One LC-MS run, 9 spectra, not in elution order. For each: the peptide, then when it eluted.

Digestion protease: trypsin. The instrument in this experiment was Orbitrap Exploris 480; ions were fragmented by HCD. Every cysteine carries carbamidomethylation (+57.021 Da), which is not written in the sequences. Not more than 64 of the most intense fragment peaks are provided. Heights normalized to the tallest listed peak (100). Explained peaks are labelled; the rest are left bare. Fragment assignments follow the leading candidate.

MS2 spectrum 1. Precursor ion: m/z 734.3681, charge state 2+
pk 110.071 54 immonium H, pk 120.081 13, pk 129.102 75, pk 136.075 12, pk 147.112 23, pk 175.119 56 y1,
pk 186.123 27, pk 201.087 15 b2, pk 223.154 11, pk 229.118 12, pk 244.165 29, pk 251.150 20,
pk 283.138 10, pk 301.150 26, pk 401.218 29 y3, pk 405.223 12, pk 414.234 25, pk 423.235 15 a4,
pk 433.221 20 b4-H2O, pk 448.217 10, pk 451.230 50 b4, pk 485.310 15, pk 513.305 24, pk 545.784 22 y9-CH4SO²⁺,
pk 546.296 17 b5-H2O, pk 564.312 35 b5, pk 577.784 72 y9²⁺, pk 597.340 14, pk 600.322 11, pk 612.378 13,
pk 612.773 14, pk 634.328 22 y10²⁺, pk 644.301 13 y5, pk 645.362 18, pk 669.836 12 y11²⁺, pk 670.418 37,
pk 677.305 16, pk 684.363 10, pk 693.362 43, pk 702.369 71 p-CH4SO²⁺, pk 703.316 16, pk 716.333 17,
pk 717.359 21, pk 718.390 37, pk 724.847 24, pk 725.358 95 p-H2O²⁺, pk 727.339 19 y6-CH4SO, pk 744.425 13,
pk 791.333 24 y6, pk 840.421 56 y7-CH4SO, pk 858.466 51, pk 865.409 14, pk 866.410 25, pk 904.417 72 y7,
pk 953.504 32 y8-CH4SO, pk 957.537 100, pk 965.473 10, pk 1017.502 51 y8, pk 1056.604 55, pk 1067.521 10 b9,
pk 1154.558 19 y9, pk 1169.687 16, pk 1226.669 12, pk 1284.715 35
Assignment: EALHIIM(ox)NEPER - 99%
RT (min): 48.9

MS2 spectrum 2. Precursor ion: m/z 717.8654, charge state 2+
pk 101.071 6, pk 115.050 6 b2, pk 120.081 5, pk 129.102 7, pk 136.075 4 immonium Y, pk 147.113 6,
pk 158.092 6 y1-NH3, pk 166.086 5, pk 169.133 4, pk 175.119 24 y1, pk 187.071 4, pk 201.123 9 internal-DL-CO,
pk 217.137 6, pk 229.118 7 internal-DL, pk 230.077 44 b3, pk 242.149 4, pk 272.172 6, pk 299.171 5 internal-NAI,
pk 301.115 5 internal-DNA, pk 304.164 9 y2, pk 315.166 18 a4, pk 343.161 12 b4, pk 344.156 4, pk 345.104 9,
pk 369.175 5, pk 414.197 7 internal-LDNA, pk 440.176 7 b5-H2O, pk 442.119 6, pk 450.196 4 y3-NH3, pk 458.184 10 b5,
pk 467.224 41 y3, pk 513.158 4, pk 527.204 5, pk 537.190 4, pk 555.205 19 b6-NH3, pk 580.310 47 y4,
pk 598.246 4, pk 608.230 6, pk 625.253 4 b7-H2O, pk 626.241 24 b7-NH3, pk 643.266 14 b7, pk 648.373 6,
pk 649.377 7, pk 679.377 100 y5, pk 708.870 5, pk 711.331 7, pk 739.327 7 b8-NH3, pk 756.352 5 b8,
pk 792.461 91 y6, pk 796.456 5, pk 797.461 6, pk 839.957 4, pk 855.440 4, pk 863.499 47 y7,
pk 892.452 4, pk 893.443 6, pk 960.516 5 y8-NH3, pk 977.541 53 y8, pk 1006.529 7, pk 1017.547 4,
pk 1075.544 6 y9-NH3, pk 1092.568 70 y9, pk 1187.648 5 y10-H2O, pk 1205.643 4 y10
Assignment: GGDLDNAIVIYER - 99%
RT (min): 75.1

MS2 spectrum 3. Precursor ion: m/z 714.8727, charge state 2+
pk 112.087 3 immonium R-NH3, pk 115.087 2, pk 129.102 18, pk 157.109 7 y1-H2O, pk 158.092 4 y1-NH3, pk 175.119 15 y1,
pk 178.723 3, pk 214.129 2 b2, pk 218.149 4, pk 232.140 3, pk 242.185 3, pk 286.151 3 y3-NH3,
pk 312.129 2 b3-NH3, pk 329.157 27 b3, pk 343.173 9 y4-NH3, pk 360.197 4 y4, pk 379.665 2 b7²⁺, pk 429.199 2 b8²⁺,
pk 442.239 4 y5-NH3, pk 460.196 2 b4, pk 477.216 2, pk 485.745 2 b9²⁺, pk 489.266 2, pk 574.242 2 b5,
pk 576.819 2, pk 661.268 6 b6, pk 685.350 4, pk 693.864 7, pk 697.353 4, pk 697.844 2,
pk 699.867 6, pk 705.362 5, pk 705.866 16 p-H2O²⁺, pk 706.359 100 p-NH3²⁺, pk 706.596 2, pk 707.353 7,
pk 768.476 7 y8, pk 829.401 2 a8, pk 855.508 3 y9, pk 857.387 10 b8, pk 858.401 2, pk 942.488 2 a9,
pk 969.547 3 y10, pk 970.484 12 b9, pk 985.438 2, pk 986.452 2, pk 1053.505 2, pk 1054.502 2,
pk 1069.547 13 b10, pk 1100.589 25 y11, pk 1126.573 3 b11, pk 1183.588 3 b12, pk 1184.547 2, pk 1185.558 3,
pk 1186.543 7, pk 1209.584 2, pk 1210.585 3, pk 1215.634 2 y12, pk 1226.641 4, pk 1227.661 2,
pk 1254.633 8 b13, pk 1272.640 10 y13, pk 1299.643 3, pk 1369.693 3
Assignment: RGDMNSPVLVGGAR - 99%
RT (min): 46.6

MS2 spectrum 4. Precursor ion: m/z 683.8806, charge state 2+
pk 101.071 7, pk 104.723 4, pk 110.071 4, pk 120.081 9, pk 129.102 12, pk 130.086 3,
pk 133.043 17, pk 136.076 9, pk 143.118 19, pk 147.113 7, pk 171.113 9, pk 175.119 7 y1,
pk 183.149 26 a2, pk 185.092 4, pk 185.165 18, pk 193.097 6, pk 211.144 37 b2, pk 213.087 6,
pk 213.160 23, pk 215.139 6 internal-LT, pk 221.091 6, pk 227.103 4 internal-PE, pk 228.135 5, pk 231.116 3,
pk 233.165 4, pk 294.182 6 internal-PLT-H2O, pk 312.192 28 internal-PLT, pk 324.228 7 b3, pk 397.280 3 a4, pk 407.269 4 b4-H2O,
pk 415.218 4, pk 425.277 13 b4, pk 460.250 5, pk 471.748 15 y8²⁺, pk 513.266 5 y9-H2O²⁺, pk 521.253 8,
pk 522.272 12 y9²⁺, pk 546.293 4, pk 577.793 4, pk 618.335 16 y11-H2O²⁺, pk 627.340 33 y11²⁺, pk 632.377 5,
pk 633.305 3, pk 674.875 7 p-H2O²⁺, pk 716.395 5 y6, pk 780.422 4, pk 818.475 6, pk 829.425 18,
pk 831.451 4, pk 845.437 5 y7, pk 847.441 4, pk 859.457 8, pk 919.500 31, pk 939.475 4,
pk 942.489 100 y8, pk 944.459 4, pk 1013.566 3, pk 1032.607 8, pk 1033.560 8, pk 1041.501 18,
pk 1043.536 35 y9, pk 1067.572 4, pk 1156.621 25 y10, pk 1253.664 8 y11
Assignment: IPLTPEEVEALR - 99%
RT (min): 79.7

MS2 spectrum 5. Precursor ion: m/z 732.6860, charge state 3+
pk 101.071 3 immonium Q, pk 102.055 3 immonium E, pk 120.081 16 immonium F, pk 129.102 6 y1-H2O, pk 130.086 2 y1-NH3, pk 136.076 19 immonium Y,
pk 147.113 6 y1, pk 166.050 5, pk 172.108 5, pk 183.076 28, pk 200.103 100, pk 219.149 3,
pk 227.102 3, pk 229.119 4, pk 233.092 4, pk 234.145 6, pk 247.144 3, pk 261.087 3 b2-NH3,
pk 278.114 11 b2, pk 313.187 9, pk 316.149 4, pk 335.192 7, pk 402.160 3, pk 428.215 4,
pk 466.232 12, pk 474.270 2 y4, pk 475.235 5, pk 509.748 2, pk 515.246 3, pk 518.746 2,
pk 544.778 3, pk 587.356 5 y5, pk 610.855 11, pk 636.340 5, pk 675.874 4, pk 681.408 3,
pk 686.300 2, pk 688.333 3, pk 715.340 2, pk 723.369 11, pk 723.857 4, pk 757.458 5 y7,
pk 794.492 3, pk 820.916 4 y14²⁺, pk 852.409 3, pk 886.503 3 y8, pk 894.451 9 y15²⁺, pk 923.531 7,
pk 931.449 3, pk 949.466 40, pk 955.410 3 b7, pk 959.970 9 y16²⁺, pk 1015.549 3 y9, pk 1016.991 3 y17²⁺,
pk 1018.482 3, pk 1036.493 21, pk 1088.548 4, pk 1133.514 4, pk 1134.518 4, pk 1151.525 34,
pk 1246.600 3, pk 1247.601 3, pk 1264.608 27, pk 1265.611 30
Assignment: YNMFNREPEEEGILQQAK - 99%
RT (min): 65.5

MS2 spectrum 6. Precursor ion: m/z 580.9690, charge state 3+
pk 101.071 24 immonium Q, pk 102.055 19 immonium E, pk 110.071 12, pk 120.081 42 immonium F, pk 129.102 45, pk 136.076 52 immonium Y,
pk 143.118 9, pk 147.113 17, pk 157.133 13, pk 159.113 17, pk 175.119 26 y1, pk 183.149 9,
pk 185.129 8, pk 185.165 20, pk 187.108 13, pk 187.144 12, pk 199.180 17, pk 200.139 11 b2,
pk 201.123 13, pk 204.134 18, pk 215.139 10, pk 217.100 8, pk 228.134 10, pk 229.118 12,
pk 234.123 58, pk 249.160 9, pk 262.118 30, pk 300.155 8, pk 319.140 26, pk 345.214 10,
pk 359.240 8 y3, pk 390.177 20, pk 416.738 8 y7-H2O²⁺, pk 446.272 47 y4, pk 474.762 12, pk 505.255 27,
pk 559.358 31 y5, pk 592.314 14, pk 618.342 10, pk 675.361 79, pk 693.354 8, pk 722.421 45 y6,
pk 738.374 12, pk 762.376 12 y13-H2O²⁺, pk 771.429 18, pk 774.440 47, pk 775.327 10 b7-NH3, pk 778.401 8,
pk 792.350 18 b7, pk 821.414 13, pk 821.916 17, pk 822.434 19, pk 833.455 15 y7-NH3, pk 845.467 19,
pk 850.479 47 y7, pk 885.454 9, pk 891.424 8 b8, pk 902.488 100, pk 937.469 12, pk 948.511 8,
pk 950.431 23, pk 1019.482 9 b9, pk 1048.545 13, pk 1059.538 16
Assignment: AKDFENSVQYLSALR - 99%
RT (min): 73.4

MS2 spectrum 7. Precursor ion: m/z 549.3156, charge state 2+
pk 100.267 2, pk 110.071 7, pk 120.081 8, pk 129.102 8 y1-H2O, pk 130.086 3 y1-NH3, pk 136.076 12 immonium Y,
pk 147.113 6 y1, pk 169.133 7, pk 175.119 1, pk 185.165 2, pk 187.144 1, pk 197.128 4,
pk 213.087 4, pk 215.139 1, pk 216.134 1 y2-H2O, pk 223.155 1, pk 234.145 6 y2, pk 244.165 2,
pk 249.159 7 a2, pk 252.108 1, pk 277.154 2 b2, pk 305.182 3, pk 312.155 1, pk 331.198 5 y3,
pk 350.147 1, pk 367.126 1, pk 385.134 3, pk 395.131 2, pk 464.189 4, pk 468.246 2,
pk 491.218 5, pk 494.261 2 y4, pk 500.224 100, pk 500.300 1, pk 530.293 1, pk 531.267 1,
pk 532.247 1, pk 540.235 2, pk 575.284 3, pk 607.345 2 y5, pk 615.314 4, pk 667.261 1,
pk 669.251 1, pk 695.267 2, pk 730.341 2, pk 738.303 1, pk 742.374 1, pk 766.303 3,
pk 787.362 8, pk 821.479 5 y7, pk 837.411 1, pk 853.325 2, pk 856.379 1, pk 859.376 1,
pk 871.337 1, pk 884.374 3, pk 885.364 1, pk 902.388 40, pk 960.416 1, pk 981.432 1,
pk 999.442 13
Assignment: YITIIYPSK - 99%
RT (min): 69.4

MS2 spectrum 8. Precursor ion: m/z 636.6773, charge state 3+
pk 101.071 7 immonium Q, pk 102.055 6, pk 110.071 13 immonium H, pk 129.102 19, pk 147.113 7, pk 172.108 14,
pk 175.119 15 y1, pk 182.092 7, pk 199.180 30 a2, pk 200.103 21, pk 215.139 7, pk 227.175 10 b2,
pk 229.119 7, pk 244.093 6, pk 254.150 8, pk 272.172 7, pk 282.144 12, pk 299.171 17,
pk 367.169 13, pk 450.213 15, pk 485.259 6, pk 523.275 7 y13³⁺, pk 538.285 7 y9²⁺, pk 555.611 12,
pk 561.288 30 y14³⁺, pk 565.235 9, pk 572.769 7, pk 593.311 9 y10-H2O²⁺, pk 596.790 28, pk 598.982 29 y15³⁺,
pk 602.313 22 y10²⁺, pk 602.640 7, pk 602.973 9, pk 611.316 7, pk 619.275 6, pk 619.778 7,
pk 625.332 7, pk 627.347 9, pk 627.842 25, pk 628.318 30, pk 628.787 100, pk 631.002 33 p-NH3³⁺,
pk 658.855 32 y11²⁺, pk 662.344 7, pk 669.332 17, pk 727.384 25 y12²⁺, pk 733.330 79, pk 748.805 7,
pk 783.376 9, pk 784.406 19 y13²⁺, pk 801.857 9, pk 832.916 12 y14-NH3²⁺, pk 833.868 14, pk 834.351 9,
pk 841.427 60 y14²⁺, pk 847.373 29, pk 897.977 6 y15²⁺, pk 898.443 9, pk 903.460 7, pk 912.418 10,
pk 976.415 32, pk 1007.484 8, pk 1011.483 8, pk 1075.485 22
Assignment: LLNNHLQTTSVNQNRR - 99%
RT (min): 39.2

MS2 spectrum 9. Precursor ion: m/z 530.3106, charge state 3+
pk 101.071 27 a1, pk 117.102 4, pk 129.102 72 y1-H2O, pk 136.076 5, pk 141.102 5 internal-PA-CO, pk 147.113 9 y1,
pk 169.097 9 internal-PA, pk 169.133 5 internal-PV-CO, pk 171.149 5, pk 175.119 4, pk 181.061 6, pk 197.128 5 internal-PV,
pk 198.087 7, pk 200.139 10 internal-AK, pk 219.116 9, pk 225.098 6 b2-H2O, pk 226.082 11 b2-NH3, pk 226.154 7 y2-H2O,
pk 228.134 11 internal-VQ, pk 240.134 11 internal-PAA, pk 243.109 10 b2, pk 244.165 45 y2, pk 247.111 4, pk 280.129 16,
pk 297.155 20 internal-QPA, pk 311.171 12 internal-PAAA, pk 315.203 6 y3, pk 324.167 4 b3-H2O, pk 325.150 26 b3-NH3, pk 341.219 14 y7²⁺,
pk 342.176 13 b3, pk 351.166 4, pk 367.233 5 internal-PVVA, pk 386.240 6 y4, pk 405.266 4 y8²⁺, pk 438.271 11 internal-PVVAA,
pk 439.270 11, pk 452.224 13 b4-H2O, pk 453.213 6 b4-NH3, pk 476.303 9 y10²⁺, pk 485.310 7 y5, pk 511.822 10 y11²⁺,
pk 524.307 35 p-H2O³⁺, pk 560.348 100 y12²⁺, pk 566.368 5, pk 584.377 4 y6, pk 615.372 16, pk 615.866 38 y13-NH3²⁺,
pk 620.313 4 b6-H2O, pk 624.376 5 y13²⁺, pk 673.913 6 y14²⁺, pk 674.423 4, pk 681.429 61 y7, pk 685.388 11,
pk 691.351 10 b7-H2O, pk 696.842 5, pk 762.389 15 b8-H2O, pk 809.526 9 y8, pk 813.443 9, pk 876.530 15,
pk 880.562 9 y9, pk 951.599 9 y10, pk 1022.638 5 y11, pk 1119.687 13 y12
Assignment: QNVQPAAAKPVVAAPK - 99%
RT (min): 42.5